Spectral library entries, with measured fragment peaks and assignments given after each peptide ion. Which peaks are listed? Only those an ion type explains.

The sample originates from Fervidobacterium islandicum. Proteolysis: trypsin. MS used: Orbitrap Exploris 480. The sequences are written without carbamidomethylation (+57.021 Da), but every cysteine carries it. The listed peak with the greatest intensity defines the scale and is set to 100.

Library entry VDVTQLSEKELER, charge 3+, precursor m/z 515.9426
890.453   100.0% y7,
215.103   76.2% b2,
1003.539   70.3% y8,
616.828   65.2% y10(2+),
187.108   64.5% a2,
557.794   51.8% y9-NH3(2+),
230.114   40.6% TQ internal,
175.119   32.5% y1,
803.427   27.6% y6,
723.878   26.5% y12(2+)
How sure: confident, 99%